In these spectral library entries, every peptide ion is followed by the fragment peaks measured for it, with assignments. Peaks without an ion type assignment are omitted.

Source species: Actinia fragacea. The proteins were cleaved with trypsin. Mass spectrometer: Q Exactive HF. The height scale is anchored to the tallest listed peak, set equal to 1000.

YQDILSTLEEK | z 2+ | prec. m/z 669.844
101.07 (98) Q immonium
102.05 (85) E immonium
129.10 (154) y(1)-H2O+
136.08 (1000) Y immonium
147.11 (83) y(1)+
275.10 (169) b(2)-NH3+
292.13 (265) b(2)+
342.20 (328) DIL internal
387.19 (85) y(3)-H2O+
407.16 (317) b(3)+
619.33 (79) y(5)+
706.36 (312) y(6)+
819.44 (394) y(7)+
932.53 (176) y(8)+
1047.55 (490) y(9)+
1158.58 (112) y(10)-NH3+
P(correct): 99%

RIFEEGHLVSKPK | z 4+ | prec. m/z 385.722
102.05 (223) E immonium
110.07 (127) H immonium
112.09 (35) R-NH3 immonium
120.08 (1000) F immonium
129.10 (243) y(1)-H2O+
130.09 (38) y(1)-NH3+
147.11 (85) y(1)+
167.09 (34) GH-CO internal
195.09 (71) GH internal
216.13 (76) SK internal
226.15 (100) y(2)-H2O+
242.20 (244) a(2)+
244.16 (259) y(2)+
270.19 (487) b(2)+
306.12 (58) EGH-H2O internal
308.17 (34) GHL internal
324.13 (55) EGH internal
389.26 (117) a(3)+
404.75 (44) y(7)++
417.26 (250) b(3)+
433.26 (52) y(8)++
459.29 (80) y(4)+
488.78 (73) y(9)-H2O++
497.78 (53) y(9)++
546.30 (82) b(4)+
553.30 (108) y(10)-H2O++
558.36 (112) y(5)+
562.30 (45) y(10)++
671.44 (122) y(6)+
P(correct): 99%